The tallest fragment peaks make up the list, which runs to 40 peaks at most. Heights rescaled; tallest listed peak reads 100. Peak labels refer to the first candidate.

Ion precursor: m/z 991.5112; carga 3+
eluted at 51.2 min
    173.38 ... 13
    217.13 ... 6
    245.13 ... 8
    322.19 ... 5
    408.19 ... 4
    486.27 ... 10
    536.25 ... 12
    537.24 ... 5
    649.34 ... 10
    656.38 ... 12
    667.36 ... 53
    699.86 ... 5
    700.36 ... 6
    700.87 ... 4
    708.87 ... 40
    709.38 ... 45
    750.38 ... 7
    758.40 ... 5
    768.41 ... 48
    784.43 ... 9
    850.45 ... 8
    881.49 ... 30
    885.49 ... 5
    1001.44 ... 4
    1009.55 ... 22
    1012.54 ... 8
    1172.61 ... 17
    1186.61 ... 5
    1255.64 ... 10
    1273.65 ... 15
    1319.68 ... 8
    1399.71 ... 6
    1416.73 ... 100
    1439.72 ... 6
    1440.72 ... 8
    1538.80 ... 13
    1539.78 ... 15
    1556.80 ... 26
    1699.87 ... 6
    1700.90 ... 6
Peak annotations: y2 +FR 322.19, y5 +PTF 667.36, y6 +T 768.41, y7 +L 881.49, y8 +Q 1009.55, y9 +Y 1172.61, y10 +F 1319.68, y11 +P 1416.73, y11++ 708.87, y12++ +V 758.40, y14++ +PS 850.45, b5 486.27, b7 +GL 656.38, b9 +GA 784.43, b11 +VQ[Deamidated] 1012.54, b13 +SS 1186.61, b14 +S 1273.65, b17 +PSV 1556.80, y11-NH3 1399.71, y11-NH3++ 700.36, b14-H2O 1255.64, b16-H2O 1439.72, b17-H2O 1538.80, b17-NH3 1539.78, int. PF-CO 217.13, int. PF 245.13, int. PFY 408.19, int. PFYQ 536.25, int. PFYQL 649.34, int. PFYQLT 750.38, y11++ M+1 709.38, b16-H2O M+1 1440.72
Assignment: GAPLFGLGAVQ[Deamidated]SSSPSVPFYQLTPTFFR
Estimated confidence: highly likely, 95%
Mods: deamidation on Q11 | Share of listed intensity explained: 92% | Bond coverage: 15 of 27 | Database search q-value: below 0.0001 | Taxon: Ferrimicrobium acidiphilum | Stretches of unproven order: G1-F5, G6-L7, G8-A9, V10-Q11, P15-S16, P24-F26, F27-R28

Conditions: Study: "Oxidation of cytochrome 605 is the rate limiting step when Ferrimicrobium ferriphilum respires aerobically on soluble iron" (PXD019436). Organism(s): Ferrimicrobium acidiphilum DSM 19497. Experimental condition: strain: DSM 19497; material: cells. Digestion: trypsin. These are HCD spectra acquired on Orbitrap Fusion.